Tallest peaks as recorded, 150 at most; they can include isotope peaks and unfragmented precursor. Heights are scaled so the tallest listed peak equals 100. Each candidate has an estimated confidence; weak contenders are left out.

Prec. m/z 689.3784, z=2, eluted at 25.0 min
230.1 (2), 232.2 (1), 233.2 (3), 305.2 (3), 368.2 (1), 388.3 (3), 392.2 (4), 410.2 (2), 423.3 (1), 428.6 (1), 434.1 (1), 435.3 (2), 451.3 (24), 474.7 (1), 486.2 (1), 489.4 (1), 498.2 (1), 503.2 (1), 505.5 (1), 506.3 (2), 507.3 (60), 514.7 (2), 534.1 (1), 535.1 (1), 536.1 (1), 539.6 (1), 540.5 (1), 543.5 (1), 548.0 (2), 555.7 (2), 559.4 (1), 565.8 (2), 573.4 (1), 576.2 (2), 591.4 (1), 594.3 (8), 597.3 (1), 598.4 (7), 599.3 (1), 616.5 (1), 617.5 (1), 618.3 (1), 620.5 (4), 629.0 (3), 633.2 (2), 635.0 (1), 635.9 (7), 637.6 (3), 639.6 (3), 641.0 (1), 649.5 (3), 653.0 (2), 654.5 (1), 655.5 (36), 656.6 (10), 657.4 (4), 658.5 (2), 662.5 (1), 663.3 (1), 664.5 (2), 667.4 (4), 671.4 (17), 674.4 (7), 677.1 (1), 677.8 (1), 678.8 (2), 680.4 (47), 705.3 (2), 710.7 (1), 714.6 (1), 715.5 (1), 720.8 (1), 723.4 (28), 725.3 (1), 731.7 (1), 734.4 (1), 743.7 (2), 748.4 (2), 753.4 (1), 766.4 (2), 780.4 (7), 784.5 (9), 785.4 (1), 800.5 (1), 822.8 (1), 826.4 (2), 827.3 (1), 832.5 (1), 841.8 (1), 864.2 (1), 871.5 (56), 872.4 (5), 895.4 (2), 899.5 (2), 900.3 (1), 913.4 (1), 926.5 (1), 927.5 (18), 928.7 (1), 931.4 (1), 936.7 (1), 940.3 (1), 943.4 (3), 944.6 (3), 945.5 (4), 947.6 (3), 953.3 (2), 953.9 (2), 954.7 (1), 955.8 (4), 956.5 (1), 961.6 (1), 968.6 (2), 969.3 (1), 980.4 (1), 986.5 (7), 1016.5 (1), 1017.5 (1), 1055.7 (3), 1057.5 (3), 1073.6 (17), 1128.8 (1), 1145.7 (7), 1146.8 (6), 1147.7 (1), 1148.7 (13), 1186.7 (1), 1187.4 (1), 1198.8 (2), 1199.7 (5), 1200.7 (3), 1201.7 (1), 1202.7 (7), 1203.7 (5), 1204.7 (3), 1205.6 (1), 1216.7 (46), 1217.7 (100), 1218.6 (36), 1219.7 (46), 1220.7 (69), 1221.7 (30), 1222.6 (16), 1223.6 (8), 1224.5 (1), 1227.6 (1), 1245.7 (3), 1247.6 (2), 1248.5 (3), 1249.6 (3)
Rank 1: [TMTpro]-SDSEGFK[TMTpro]
Match confidence: almost certain
Mods: a TMTpro tag on the N-terminus and a TMTpro tag on K7
Share of listed intensity explained: 34%
Backbone bonds with an ion: 6 of 6
Cleavage: one end was not made by the enzyme
Annotation: 451.3: y1; 598.4: y2; 655.5: y3; 784.5: y4; 871.5: y5; 986.5: y6; 392.2: b1; 507.3: b2; 594.3: b3; 723.4: b4; 780.4: b5; 927.5: b6; 680.4: p-18(2+); 599.3: y2 13C; 656.6: y3 13C; 785.4: y4 13C; 872.4: y5 13C; 928.7: b6 13C

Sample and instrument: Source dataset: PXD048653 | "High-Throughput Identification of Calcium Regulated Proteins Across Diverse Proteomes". Sample origin: Homo sapiens. Recorded for this sample: strain: HEK293T; material: cell lysate, soluble fraction after heating; treatment: thermal gradient 42-62 °C (PISA); fraction: 2. Proteins were subjected to digestion with trypsin. Run on Orbitrap Eclipse, fragmented with CID. Fragment masses are of low resolution, good to about 0.5 m/z.